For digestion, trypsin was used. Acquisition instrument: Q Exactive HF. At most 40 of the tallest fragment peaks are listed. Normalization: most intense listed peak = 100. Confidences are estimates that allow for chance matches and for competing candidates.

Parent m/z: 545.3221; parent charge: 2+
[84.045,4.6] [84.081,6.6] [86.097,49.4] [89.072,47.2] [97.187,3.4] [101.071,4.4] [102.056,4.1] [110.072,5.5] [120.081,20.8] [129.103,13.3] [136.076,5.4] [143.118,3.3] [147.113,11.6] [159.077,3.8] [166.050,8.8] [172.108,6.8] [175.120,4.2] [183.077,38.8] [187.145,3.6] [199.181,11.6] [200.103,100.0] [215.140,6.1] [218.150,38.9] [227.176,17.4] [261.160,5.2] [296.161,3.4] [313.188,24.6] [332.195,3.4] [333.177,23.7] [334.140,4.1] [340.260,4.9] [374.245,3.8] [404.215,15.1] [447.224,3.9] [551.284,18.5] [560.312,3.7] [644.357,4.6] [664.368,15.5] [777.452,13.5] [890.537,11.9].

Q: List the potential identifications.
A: AQLLIFAN[Deamidated]AK
Reliability: 99%
Other contenders: n/a

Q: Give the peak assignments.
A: 147.113 y1, 218.150 y2, 333.177 y3, 404.215 y4, 551.284 y5, 664.368 y6, 777.452 y7, 890.537 y8, 200.103 b2, 313.188 b3, 129.103 y1-H2O, 183.077 b2-NH3, 296.161 b3-NH3, 172.108 a2, 199.181 internal LL-CO, 227.176 internal LL, 261.160 internal IF, 332.195 internal IFA, 334.140 internal FAN[Deamidated], 340.260 internal LLI, 374.245 internal LIF, 447.224 internal IFAN[Deamidated], 84.045 immonium Q-NH3, 84.081 immonium K-NH3, 86.097 immonium L/I, 101.071 immonium Q, 120.081 immonium F

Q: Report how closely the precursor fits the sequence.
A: m/z (calc) = 545.3188; error = +6.1 ppm.

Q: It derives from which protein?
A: Vitellogenin B (A0A4Y5R7W2, Locusta migratoria), residues 829 to 838.

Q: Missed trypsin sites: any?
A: No.